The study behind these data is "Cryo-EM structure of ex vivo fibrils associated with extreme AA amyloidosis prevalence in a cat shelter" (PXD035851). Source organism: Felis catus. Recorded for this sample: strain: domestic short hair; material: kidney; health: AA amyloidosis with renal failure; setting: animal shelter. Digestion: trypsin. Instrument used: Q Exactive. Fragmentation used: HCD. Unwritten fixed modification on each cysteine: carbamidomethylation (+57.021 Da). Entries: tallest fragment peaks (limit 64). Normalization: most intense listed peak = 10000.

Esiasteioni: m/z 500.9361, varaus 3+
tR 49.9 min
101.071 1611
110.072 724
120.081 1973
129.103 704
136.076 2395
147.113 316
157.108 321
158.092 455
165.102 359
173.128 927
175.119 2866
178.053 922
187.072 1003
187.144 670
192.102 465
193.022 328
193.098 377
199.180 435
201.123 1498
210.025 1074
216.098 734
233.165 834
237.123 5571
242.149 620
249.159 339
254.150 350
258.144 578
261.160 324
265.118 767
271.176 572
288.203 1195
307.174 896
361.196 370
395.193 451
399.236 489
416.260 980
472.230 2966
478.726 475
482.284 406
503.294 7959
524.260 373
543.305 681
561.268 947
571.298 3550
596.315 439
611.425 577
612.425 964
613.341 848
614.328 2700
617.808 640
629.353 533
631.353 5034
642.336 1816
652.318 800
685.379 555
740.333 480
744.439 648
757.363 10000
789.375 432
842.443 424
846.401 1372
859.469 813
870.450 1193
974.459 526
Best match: RWEVADLQSQLR (99%)
Formula: C65H105N21O20
Calculated monoisotopic mass: 1499.7845 Da
Mass error: +1.3 ppm
Explained intensity: 62%
Bond coverage: 9 of 11
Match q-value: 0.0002
Species: Felis catus
Neutral mass: 1499.786 Da
Residues the ladder does not order: R1-E3
Fragment annotation:
101.07 → imm. Q
157.11 → y1-H2O
158.09 → y1-NH3
175.12 → y1
187.07 → int. AD
216.10 → int. QS
242.15 → int. LQ
271.18 → y2-NH3
288.20 → y2
307.17 → y5-H2O++
399.24 → y3-NH3
416.26 → y3
472.23 → b3
503.29 → y4
543.31 → a4
571.30 → b4
613.34 → y5-H2O
614.33 → y5-NH3
631.35 → y5
642.34 → b5
740.33 → b6-NH3
744.44 → y6
757.36 → b6
842.44 → y7-NH3
859.47 → y7
870.45 → b7
Looks chimeric with: TYLFQGHQYWR (3+), giving b2 265.12, y2 361.20, y3 524.26, y4 652.32, y5 789.38, y6 846.40, y7 974.46